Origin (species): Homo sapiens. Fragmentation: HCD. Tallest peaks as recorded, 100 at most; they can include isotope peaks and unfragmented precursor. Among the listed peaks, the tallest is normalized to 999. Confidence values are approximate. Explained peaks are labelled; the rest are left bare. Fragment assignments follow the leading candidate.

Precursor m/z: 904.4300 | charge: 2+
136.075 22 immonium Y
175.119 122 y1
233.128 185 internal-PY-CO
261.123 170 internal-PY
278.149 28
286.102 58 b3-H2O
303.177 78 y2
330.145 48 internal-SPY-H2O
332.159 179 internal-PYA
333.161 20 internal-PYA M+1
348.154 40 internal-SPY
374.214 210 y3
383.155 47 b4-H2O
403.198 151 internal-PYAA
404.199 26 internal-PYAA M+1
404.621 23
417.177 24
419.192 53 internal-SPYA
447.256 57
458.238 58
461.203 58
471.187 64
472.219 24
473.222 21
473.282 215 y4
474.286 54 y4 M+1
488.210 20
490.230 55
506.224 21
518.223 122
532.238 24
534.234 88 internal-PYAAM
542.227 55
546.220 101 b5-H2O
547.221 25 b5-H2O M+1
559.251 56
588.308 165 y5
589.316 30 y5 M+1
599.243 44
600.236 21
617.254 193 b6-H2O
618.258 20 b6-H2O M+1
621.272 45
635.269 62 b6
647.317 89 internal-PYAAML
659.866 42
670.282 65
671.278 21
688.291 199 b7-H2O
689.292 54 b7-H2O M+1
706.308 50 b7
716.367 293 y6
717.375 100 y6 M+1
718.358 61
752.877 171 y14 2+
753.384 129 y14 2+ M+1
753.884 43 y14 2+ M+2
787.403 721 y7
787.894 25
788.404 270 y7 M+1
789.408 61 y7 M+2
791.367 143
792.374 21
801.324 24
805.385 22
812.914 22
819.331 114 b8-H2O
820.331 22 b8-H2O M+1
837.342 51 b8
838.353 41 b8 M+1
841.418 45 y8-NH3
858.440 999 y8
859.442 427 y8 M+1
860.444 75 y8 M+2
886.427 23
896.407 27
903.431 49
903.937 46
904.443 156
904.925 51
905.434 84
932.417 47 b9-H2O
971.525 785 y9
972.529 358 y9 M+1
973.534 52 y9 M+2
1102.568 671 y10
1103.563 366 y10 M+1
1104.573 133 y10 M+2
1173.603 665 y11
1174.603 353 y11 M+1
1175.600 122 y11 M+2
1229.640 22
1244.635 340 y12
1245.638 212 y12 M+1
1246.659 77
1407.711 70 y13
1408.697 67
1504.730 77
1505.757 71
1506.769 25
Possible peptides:
- ESSPYAAMLAAQDVAQR - 99%
Mods: none
Molecular formula: C76H122N22O27S
Calculated mass: 1806.8570 Da
Error: -6.4 ppm
Intensity explained: 84%
Cleavages seen: 14 of 16
Order not shown by the fragments: E1-S3